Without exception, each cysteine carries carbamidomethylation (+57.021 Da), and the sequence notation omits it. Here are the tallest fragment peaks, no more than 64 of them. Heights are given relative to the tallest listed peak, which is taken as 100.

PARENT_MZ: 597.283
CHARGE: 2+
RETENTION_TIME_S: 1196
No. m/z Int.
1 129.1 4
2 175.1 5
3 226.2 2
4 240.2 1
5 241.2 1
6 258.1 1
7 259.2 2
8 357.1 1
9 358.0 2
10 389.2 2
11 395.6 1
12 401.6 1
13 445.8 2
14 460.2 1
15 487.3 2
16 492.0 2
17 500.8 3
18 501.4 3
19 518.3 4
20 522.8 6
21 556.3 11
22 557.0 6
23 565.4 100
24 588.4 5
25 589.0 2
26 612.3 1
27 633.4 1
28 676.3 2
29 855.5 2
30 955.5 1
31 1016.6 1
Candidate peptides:
* EQM(+15.99)RDELTR [90%]
Modified residues: oxidation on M3
Molecular formula: C46H80N16O19S
Calculated monoisotopic mass: 1192.5506 Da
Bonds covered: 3 of 8
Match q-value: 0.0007
Organism: Mycolicibacterium smegmatis
Observed mass: 1192.551 Da
Fragment annotation:
175.1 y1
389.2 y3
518.3 y4
676.3 b5
588.4 precursor-H2O^2

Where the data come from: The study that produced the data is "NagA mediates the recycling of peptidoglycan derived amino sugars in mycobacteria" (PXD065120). The analysed material came from Mycolicibacterium smegmatis. Sample conditions: material: whole cells; medium: Middlebrook 7H9; time: mid-exponential phase (OD600 0.8); genotype: wild type. Digest: trypsin. The instrument in this experiment was Orbitrap Fusion. Fragment tolerance: 0.5 m/z.